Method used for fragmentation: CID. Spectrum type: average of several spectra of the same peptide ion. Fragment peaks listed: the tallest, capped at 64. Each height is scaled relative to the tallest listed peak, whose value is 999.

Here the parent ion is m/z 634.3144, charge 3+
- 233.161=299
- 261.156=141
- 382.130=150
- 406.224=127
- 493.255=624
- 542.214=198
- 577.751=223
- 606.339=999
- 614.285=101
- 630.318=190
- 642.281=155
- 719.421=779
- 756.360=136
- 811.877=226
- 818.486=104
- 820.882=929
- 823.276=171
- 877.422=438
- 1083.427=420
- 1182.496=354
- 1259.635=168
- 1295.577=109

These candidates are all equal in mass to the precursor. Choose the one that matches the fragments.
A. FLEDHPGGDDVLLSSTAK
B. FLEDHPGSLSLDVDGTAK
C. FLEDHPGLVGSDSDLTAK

Option A, FLEDHPGGDDVLLSSTAK. b and y ions with a match: 16 for A, 7 for B and 7 for C.

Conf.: 99%
Labelled peaks: 233.161: a2 | 261.156: b2 | 382.130: int(EDH) | 406.224: y4 | 493.255: y5 | 542.214: b10 2+ | 606.339: y6 | 614.285: a5 | 630.318: y13 2+ | 642.281: b5 | 719.421: y7 | 756.360: y15 2+ | 811.877: y16-H2O 2+ | 818.486: y8 | 820.882: y16 2+ | 877.422: y17 2+ | 1083.427: b10 | 1182.496: b11 | 1259.635: y13 | 1295.577: b12